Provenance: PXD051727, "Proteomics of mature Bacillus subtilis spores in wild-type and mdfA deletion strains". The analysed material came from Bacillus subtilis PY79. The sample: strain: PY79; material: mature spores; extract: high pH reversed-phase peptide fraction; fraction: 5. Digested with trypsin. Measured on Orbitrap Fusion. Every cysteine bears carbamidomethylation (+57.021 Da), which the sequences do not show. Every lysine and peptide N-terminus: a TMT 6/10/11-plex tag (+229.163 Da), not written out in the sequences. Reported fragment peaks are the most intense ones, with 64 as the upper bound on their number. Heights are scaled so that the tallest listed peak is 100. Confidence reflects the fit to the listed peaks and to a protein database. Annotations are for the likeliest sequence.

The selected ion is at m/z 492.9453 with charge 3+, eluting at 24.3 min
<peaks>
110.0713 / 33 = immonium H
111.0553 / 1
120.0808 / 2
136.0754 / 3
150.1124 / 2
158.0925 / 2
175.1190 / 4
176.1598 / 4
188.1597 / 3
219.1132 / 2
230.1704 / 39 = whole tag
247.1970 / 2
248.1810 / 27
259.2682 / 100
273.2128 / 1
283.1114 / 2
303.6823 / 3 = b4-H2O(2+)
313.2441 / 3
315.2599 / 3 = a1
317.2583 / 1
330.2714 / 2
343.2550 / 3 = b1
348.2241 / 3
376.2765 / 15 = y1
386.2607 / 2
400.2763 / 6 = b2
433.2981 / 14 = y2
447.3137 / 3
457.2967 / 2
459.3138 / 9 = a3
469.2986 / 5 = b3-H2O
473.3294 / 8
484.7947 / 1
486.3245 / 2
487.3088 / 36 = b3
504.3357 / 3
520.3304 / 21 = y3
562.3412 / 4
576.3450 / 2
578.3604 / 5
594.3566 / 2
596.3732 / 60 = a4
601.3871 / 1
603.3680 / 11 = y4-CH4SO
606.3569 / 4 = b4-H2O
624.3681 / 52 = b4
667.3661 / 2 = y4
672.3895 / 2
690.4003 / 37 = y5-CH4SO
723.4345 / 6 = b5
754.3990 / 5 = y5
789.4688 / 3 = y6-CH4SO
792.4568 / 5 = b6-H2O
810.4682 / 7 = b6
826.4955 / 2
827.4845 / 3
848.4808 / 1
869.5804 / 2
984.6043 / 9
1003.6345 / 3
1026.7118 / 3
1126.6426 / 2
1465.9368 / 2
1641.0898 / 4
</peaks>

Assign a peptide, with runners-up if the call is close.
#1 IGSHVSM(+15.99)SGK - 99%